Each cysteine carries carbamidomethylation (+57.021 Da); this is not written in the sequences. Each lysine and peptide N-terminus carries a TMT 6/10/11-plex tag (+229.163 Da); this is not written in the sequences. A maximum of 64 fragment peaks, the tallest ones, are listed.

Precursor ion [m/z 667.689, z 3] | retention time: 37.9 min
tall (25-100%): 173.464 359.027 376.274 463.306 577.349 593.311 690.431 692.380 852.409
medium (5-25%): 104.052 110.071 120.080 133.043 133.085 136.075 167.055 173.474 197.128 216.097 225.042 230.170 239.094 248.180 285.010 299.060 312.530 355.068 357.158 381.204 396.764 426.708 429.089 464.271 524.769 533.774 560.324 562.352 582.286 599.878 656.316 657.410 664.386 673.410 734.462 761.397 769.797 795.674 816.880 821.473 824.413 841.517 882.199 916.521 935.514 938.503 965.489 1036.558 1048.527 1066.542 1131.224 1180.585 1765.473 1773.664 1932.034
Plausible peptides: {"SFEVCITNMLNSK": "99%"}
Molecular formula: C81[13C]8H147N19[15N]2O26S2 | Theoretical neutral mass: 2000.0477 Da | Intensity explained: 55% | Cleavages seen: 11 of 12 | Residues the ladder does not order: S1-F2
Fragment assignments: 376.274 (y1); 463.306 (y2); 577.349 (y3); 690.431 (y4); 821.473 (y5); 935.514 (y6); 1036.558 (y7); 464.271 (b2); 593.311 (b3); 692.380 (b4); 852.409 (b5); 965.489 (b6); 1066.542 (b7); 1180.585 (b8); 560.324 (y3-NH3); 673.410 (y4-NH3); 1048.527 (b7-H2O); 664.386 (a4); 824.413 (a5); 216.097 (int. TN); 104.052 (M immonium); 120.080 (F immonium); 133.043 (C(cam) immonium); 230.170 (tag ion)

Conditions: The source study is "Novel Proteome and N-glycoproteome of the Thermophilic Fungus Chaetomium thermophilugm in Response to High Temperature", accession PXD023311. Species of origin: Thermochaetoides thermophila. Experimental condition: strain: CGMCC 3.17990; material: mycelium; medium: CCM medium; time: 3 days growth; temperature: 30, 50 and 55 °C mixed in one TMT set; fraction: 2. Proteins were subjected to digestion with trypsin. Acquisition details: instrument Q Exactive Plus, fragmentation HCD.